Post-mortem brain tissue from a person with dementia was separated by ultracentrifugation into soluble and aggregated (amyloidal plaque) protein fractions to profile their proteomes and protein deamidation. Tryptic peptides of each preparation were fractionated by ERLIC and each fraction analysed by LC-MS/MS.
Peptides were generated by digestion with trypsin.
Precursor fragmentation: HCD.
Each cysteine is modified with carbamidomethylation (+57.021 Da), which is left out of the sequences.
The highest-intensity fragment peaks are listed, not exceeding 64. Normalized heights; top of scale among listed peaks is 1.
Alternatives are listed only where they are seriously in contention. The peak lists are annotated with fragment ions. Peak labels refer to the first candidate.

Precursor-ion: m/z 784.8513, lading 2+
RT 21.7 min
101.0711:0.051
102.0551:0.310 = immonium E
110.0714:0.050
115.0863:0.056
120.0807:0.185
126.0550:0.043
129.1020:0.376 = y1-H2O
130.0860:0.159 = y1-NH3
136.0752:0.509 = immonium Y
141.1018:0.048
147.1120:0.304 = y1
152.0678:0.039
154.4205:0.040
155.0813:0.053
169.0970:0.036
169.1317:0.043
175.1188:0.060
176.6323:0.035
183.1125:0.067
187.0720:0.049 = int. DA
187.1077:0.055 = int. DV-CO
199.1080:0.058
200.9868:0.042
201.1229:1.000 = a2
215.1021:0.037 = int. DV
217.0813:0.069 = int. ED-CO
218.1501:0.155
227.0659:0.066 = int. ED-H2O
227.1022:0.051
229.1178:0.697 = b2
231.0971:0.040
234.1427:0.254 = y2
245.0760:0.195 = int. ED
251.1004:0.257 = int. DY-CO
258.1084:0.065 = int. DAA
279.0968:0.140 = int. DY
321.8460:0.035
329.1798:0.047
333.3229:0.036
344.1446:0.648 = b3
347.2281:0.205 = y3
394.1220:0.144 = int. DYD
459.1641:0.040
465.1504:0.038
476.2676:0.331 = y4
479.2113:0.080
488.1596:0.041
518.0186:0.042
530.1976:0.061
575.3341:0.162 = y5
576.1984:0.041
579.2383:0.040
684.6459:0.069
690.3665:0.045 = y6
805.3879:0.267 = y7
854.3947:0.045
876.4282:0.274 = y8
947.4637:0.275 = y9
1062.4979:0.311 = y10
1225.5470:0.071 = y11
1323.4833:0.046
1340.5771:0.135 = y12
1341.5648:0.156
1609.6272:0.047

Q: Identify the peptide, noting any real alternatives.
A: VEDYDAADDVQ[+0.9840]LSK
Reliability: almost certain

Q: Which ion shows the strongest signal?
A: Assignment for m/z 201.1229: a2, i.e. the first 2 residues (VE), charge 1+, minus CO.